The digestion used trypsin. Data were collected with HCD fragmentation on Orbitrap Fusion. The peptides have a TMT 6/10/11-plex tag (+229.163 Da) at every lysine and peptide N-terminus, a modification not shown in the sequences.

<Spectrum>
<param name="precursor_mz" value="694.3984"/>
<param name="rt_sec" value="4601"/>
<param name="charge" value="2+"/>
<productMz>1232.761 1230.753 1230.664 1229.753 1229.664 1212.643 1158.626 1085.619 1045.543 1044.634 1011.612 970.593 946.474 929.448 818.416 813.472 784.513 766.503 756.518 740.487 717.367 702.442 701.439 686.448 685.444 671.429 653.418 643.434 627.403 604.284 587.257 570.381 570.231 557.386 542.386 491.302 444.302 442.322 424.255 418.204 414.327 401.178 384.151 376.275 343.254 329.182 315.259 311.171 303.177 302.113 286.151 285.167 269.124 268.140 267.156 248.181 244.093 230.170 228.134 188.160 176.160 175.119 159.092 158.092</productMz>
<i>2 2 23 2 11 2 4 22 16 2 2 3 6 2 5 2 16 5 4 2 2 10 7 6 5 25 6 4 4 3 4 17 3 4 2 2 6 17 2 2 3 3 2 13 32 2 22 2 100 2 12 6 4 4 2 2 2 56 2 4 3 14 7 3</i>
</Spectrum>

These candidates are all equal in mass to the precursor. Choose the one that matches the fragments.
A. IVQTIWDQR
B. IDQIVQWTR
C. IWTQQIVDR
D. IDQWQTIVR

A, sequence IVQTIWDQR.

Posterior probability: 99%
Ion assignments:
* 158.09 = y(1)-NH3
* 159.09 = imm. W
* 175.12 = y(1)
* 228.13 = int VQ
* 230.17 = intact tag
* 244.09 = int DQ
* 285.17 = y(2)-H2O
* 286.15 = y(2)-NH3
* 302.11 = int WD
* 303.18 = y(2)
* 311.17 = int VQT-H2O
* 315.26 = a(1)
* 329.18 = int VQT
* 343.25 = b(1)
* 401.18 = y(3)-NH3
* 414.33 = a(2)
* 418.20 = y(3)
* 442.32 = b(2)
* 542.39 = a(3)
* 570.38 = b(3)
* 587.26 = y(4)-NH3
* 604.28 = y(4)
* 643.43 = a(4)
* 653.42 = b(4)-H2O
* 671.43 = b(4)
* 717.37 = y(5)
* 756.52 = a(5)
* 766.50 = b(5)-H2O
* 784.51 = b(5)
* 818.42 = y(6)
* 929.45 = y(7)-NH3
* 946.47 = y(7)
* 970.59 = b(6)
* 1045.54 = y(8)
* 1085.62 = b(7)